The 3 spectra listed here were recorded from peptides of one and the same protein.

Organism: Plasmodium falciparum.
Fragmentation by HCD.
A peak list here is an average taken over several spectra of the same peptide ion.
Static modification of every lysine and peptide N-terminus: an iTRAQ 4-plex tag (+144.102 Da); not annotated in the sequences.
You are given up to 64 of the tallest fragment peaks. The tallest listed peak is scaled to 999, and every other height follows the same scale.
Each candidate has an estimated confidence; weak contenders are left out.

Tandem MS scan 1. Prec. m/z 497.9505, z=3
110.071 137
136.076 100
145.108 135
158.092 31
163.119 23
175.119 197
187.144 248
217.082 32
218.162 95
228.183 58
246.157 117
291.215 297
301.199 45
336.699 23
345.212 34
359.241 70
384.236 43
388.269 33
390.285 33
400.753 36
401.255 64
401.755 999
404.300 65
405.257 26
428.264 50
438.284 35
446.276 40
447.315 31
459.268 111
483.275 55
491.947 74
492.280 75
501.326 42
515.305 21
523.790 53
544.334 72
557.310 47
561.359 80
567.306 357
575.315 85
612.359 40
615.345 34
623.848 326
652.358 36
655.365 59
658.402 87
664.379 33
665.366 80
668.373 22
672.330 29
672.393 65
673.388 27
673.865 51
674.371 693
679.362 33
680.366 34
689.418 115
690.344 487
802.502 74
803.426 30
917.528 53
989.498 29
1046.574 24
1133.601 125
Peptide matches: {"TISEDIQNKR": "99%"}
Identified fragments: 175.119: y1 +R | 447.315: y2 +K | 561.359: y3 +N | 689.418: y4 +Q | 345.212: y4++ | 802.502: y5 +I | 401.755: y5++ | 917.528: y6 +D | 459.268: y6++ | 1046.574: y7 +E | 523.790: y7++ | 1133.601: y8 +S | 567.306: y8++ | 623.848: y9++ +I | 246.157: b1 +T | 359.241: b2 +I | 446.276: b3 +S | 575.315: b4 +E | 690.344: b5 +D | 803.426: b6 +I | 158.092: y1-NH3 | 544.334: y3-NH3 | 672.393: y4-NH3 | 336.699: y4-NH3++ | 428.264: b3-H2O | 557.310: b4-H2O | 672.330: b5-H2O | 218.162: a1 | 491.947: precursor-H2O+++ | 492.280: precursor-NH3+++ | 217.082: internal-SE | 515.305: internal-QNK | 145.108: tag ion | 673.388: y4-NH3 isotope

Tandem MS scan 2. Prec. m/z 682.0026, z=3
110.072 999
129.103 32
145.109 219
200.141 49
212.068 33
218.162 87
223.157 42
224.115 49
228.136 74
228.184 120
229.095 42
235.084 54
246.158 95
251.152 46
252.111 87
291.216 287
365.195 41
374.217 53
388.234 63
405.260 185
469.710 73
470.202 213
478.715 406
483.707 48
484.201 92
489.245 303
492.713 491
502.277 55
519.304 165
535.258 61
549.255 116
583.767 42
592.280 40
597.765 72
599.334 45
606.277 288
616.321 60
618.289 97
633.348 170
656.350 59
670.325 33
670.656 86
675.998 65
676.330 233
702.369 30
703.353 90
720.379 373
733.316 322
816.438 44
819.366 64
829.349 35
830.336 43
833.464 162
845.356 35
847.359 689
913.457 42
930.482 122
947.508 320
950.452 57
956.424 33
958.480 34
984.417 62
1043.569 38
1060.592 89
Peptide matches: {"TQDEDNHLNLSNNNK": "99%"}
Identified fragments: 291.216: y1 +K | 405.260: y2 +N | 519.304: y3 +N | 633.348: y4 +N | 720.379: y5 +S | 833.464: y6 +L | 947.508: y7 +N | 1060.592: y8 +L | 599.334: y9++ +H | 656.350: y10++ +N | 246.158: b1 +T | 374.217: b2 +Q | 489.245: b3 +D | 618.289: b4 +E | 733.316: b5 +D | 847.359: b6 +N | 984.417: b7 +H | 492.713: b7++ | 549.255: b8++ +L | 606.277: b9++ +N | 388.234: y2-NH3 | 502.277: y3-NH3 | 616.321: y4-NH3 | 702.369: y5-H2O | 703.353: y5-NH3 | 816.438: y6-NH3 | 930.482: y7-NH3 | 1043.569: y8-NH3 | 829.349: b6-H2O | 830.336: b6-NH3 | 483.707: b7-H2O++ | 484.201: b7-NH3++ | 597.765: b9-NH3++ | 218.162: a1 | 819.366: a6 | 956.424: a7 | 675.998: precursor-H2O+++ | 676.330: precursor-NH3+++ | 200.141: internal-LN-CO | 223.157: internal-HL-CO | 224.115: internal-NH-CO | 228.136: internal-LN | 229.095: internal-NN | 251.152: internal-HL | 252.111: internal-NH | 365.195: internal-NHL | 110.072: immonium H | 145.109: tag ion

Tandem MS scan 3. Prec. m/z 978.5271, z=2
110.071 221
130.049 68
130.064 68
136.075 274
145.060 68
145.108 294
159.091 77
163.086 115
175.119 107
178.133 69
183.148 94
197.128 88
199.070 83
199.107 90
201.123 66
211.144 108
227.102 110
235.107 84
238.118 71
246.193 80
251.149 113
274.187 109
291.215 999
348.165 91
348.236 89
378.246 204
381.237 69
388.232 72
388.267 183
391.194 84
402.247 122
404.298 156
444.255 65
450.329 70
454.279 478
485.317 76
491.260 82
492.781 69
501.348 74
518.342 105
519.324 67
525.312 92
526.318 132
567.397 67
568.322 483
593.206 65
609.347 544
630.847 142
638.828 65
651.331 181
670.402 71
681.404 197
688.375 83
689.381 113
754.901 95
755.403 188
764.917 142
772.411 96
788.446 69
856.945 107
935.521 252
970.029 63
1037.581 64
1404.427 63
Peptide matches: {"VHLDYFLNEINYK": "99%"}
Identified fragments: 291.215: y1 +K | 454.279: y2 +Y | 568.322: y3 +N | 681.404: y4 +I | 1037.581: y7 +LNE | 856.945: y12++ | 381.237: b2 +VH | 609.347: b4 +LD | 772.411: b5 +Y | 274.187: y1-NH3 | 970.029: precursor-NH3++ | 251.149: internal-HL | 391.194: internal-INY | 110.071: immonium H | 136.075: immonium Y | 145.108: tag ion

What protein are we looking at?
Structural maintenance of chromosomes protein 3 homolog (PFD0685c, Q8I1U7).

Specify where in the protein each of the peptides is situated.
VHLDYFLNEINYK (216-228), TQDEDNHLNLSNNNK (248-262), TISEDIQNKR (286-295).

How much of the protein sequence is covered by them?
Coverage 3% (38/1193 residues).